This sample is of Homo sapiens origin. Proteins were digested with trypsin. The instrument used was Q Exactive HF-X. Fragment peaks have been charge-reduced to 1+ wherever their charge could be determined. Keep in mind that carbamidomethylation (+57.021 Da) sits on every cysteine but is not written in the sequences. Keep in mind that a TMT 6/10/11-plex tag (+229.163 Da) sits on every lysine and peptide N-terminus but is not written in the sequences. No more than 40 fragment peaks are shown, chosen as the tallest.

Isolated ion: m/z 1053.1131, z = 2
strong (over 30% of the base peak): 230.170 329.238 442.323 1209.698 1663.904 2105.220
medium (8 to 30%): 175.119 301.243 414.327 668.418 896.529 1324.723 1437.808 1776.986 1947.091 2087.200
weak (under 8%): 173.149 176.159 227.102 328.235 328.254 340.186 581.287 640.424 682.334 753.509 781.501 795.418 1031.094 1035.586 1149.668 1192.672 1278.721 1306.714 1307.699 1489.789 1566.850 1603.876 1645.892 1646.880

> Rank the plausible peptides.
VIPELN[Deamidated]GKLTGMAFR [high]

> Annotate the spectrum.
y1 175.119 | int PE 227.102 | whole tag 230.170 | a1 301.243 | b1 329.238 | int IPE 340.186 | a2 414.327 | b2 442.323 | y5 581.287 | a4 640.424 | b4 668.418 | y6 682.334 | a5 753.509 | b5 781.501 | y7 795.418 | b6 896.529 | y9-NH3 1192.672 | y9 1209.698 | y10-H2O 1306.714 | y10-NH3 1307.699 | y10 1324.723 | y11 1437.808 | y12 1566.850 | y13-H2O 1645.892 | y13-NH3 1646.880 | y13 1663.904 | y14 1776.986 | precursor 2105.220

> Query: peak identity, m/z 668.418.
m/z 668.418 is identified as b4, representing the first 4 residues (VIPE), charge 1+.